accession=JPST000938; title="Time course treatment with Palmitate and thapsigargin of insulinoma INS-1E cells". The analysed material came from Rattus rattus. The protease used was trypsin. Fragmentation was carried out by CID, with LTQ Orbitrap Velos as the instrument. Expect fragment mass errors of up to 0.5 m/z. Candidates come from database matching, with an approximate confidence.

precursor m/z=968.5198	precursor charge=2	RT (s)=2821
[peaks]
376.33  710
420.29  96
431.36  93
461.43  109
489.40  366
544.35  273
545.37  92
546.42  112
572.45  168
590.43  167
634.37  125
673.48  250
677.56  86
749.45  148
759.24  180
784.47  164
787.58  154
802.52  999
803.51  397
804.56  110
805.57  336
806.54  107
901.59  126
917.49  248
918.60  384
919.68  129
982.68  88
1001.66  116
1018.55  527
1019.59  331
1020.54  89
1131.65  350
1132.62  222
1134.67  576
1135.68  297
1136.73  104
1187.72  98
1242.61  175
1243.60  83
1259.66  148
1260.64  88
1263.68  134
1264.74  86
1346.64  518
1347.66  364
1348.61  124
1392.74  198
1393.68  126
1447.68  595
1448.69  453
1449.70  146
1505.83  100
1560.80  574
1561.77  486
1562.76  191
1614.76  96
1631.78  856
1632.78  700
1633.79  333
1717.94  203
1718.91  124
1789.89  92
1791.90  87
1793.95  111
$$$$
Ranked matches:
1. [+304.2054]-ALTSQLTDEELAQGR (99%)
PTMs: an iTRAQ 8-plex tag on the N-terminus; Calculated mass: 1935.0216 Da; Precursor error: +1.8 ppm; Matched intensity: 72%; Bonds covered: 11 of 14; Protein match: Malic enzyme (Me2, A0A0G2K502); Position in protein: 511-525; Precursor neutral mass: 1935.025 Da; Stretches of unproven order: A12-R15
Assigned peaks:
b1 376.33
y4 431.36
a2 461.43
b2 489.40
y5 544.35
y5 iso1 545.37
b3-H2O 572.45
b3 590.43
y6 673.48
b4 677.56
y7-H2O 784.47
b5-H2O 787.58
y7 802.52
y7 iso1 803.51
b5 805.57
b5 iso1 806.54
b6-NH3 901.59
y8 917.49
b6 918.60
b6 iso1 919.68
b7-H2O 1001.66
y9 1018.55
y10 1131.65
y10 iso1 1132.62
b8 1134.67
b8 iso1 1135.68
y11-NH3 1242.61
y11-NH3 iso1 1243.60
y11 1259.66
y11 iso1 1260.64
b9 1263.68
b9 iso1 1264.74
y12 1346.64
y12 iso1 1347.66
b10 1392.74
b10 iso1 1393.68
y13 1447.68
y13 iso1 1448.69
b11 1505.83
y14 1560.80
y14 iso1 1561.77